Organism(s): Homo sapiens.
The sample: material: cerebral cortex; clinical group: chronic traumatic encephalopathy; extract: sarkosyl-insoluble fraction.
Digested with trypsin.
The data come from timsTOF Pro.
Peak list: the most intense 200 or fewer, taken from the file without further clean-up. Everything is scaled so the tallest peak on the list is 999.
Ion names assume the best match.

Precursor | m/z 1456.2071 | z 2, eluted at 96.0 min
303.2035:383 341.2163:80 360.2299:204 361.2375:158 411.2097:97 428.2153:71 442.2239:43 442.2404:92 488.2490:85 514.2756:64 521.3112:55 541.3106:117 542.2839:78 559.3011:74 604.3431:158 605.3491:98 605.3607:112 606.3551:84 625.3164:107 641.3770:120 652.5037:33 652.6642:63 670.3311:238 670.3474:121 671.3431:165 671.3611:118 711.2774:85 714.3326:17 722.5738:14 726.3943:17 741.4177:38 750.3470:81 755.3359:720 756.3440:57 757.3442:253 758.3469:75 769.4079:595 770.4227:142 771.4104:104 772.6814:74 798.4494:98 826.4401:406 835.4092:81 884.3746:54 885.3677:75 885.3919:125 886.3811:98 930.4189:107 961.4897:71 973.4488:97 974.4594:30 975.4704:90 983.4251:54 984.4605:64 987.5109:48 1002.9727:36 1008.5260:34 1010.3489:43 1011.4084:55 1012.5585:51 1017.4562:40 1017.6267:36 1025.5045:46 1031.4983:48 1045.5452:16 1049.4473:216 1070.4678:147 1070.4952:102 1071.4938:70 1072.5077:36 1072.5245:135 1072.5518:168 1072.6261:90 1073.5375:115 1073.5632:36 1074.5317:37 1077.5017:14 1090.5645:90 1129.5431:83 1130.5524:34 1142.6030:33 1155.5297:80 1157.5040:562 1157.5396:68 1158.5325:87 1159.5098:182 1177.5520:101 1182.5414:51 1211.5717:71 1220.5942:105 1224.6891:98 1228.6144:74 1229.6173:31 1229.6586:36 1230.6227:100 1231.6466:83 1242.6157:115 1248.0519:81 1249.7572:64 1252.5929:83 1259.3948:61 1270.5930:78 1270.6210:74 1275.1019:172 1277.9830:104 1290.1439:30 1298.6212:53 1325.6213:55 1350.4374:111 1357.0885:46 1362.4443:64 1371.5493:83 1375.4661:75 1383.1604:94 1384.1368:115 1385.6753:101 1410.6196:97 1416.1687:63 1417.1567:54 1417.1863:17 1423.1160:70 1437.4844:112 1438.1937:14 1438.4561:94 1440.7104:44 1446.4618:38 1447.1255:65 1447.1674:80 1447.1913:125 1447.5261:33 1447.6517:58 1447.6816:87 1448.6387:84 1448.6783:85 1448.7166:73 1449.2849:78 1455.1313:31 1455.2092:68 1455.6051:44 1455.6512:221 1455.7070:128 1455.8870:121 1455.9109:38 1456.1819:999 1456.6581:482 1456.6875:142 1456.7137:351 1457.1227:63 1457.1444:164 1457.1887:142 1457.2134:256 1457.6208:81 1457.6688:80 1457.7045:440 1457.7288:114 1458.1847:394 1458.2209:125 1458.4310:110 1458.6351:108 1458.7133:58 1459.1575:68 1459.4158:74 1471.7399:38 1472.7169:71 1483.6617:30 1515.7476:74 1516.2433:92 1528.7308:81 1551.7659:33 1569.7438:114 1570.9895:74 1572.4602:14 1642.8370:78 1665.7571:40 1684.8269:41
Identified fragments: 755.3359 [y7] | 769.4079 [b7] | 1157.5040 [y11] | 826.4401 [b8] | 303.2035 [y3] | 360.2299 [y4] | 604.3431 [y6] | 1072.5245 [b10] | 1447.1913 [p-H2O²⁺] | 670.3474 [b6] | 1073.5375 [b10 isotope] | 1242.6157 [y24²⁺] | 1569.7438 [y15] | 1070.4952 [y10] | 1177.5520 [y23-NH3²⁺] | 605.3491 [y6 isotope] | 973.4488 [b9] | 1447.6816 [p-H2O²⁺ isotope] | 1129.5431 [b11] | 1252.5929 [y12-H2O] | 1528.7308 [b15] | 1270.5930 [y12] | 1228.6144 [b12] | 428.2153 [b4] | 1211.5717 [b12-NH3] | 1071.4938 [y10 isotope] | 756.3440 [y7 isotope] | 1325.6213 [b13-NH3] | 884.3746 [y8] | 1440.7104 [y14] | 1665.7571 [y16-H2O] | 741.4177 [a7] | 1074.5317 [b10 2nd isotope] | 1130.5524 [b11 isotope] | 1229.6173 [b12 isotope] | 974.4594 [b9 isotope]
Hits:
1. VAEQLEVGM(ox)VGVNEGLISSVEC(triox)PFGGVK | probable, 90%
PTMs: oxidation on M9 and trioxidation on C22; Elemental formula: C124H203N31O45S2; Precursor mass error: +0.2 ppm; Intensity explained: 28%; Observed mass: 2910.400 Da; Order not shown by the fragments: V1-Q4, L5-E6, S19-V20, P23-F24, G26-K28